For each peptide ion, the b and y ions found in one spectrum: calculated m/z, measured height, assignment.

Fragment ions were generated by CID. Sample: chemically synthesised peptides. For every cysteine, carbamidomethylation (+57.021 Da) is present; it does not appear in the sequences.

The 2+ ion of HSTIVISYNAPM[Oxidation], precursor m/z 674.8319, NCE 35
{225.098, 1}[b(2)] {263.106, 54}[y(2)] {326.146, 1}[b(3)] {326.195, 1}[b(6)²⁺] {334.143, 9}[y(3)]
{439.230, 5}[b(4)] {448.186, 7}[y(4)] {451.243, 1}[b(8)²⁺] {508.264, 2}[b(9)²⁺] {538.298, 17}[b(5)]
{592.309, 5}[b(11)²⁺] {611.249, 20}[y(5)] {651.382, 76}[b(6)] {698.281, 68}[y(6)] {738.414, 17}[b(7)]
{811.365, 16}[y(7)] {901.478, 12}[b(8)] {910.434, 8}[y(8)] {1015.521, 15}[b(9)] {1023.518, 1}[y(9)]
{1086.558, 100}[b(10)] {1124.566, 1}[y(10)] {1183.611, 5}[b(11)]

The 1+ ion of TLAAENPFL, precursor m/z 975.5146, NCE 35
{279.170, 3}[y(2)] {286.176, 1}[b(3)] {357.213, 7}[b(4)] {376.223, 53}[y(3)] {486.256, 11}[b(5)]
{490.266, 59}[y(4)] {600.299, 100}[b(6)] {619.309, 15}[y(5)] {690.346, 22}[y(6)] {697.352, 22}[b(7)]
{761.383, 60}[y(7)] {844.420, 92}[b(8)] {874.467, 1}[y(8)]

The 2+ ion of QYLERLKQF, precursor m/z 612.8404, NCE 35
{268.166, 1}[y(4)²⁺] {292.129, 8}[b(2)] {294.145, 37}[y(2)] {346.216, 3}[y(5)²⁺] {402.224, 2}[b(6)²⁺]
{405.213, 12}[b(3)] {410.737, 2}[y(6)²⁺] {422.240, 16}[y(3)] {466.272, 13}[b(7)²⁺] {467.279, 10}[y(7)²⁺]
{530.301, 100}[b(8)²⁺] {534.256, 5}[b(4)] {535.324, 9}[y(4)] {548.811, 11}[y(8)²⁺] {690.357, 8}[b(5)]
{691.425, 25}[y(5)] {803.441, 23}[b(6)] {820.468, 26}[y(6)] {931.536, 85}[b(7)] {933.552, 44}[y(7)]
{1059.595, 1}[b(8)] {1096.615, 2}[y(8)]

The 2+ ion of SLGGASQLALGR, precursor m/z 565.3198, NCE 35
{175.119, 5}[y(1)] {201.123, 12}[b(2)] {232.140, 43}[y(2)] {258.145, 6}[b(3)] {315.166, 3}[b(4)]
{329.206, 3}[y(6)²⁺] {345.224, 49}[y(3)] {372.722, 3}[y(7)²⁺] {386.203, 18}[b(5)] {408.240, 3}[y(8)²⁺]
{416.262, 45}[y(4)] {465.262, 69}[y(10)²⁺] {473.235, 8}[b(6)] {521.804, 42}[y(11)²⁺] {529.346, 47}[y(5)]
{601.294, 14}[b(7)] {657.404, 23}[y(6)] {714.378, 25}[b(8)] {744.436, 70}[y(7)] {785.415, 25}[b(9)]
{815.473, 14}[y(8)] {872.495, 19}[y(9)] {898.499, 38}[b(10)] {929.516, 100}[y(10)] {955.521, 8}[b(11)]

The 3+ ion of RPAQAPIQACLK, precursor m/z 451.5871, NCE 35
{147.113, 3}[y(1)] {163.103, 1}[b(3)²⁺] {227.132, 4}[b(4)²⁺] {246.136, 1}[y(4)²⁺] {254.161, 13}[b(2)]
{260.197, 2}[y(2)] {262.651, 27}[b(5)²⁺] {310.165, 14}[y(5)²⁺] {311.177, 73}[b(6)²⁺] {325.198, 3}[b(3)]
{366.707, 3}[y(6)²⁺] {367.719, 56}[b(7)²⁺] {415.234, 100}[y(7)²⁺] {420.228, 11}[y(3)] {431.748, 56}[b(8)²⁺]
{453.257, 1}[b(4)] {467.267, 14}[b(9)²⁺] {491.265, 34}[y(4)] {524.294, 67}[b(5)] {547.282, 3}[b(10)²⁺]
{550.300, 4}[y(10)²⁺] {603.824, 22}[b(11)²⁺] {619.323, 75}[y(5)] {621.347, 7}[b(6)] {732.407, 9}[y(6)]
{734.431, 9}[b(7)] {829.460, 21}[y(7)] {900.497, 2}[y(8)]

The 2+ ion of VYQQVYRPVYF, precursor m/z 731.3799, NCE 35
{263.139, 2}[b(2)] {329.150, 28}[y(2)] {341.190, 1}[y(5)²⁺] {391.198, 5}[b(3)] {428.218, 1}[y(3)]
{469.248, 1}[b(7)²⁺] {472.255, 1}[y(7)²⁺] {517.775, 3}[b(8)²⁺] {519.256, 7}[b(4)] {525.271, 69}[y(4)]
{536.285, 1}[y(8)²⁺] {567.309, 14}[b(9)²⁺] {600.314, 17}[y(9)²⁺] {618.325, 27}[b(5)] {648.840, 99}[b(10)²⁺]
{681.372, 39}[y(5)] {781.388, 18}[b(6)] {844.435, 54}[y(6)] {937.489, 100}[b(7)] {943.504, 12}[y(7)]
{1034.542, 1}[b(8)] {1071.562, 11}[y(8)] {1133.610, 33}[b(9)] {1199.621, 3}[y(9)] {1296.674, 3}[b(10)]
{1362.684, 1}[y(10)]

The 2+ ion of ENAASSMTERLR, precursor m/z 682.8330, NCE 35
{244.093, 6}[b(2)] {288.203, 6}[y(2)] {315.130, 3}[b(3)] {386.167, 1}[b(4)] {403.221, 1}[y(6)²⁺]
{444.304, 8}[y(3)] {473.199, 2}[b(5)] {490.253, 4}[y(8)²⁺] {525.772, 3}[y(9)²⁺] {539.235, 2}[b(10)²⁺]
{560.231, 1}[b(6)] {561.290, 8}[y(10)²⁺] {573.347, 3}[y(4)] {595.777, 2}[b(11)²⁺] {618.312, 66}[y(11)²⁺]
{674.394, 100}[y(5)] {691.272, 1}[b(7)] {792.319, 1}[b(8)] {805.435, 1}[y(6)] {892.467, 3}[y(7)]
{921.362, 1}[b(9)] {979.499, 3}[y(8)] {1050.536, 1}[y(9)] {1077.463, 4}[b(10)] {1121.573, 5}[y(10)]
{1190.547, 7}[b(11)] {1235.616, 1}[y(11)]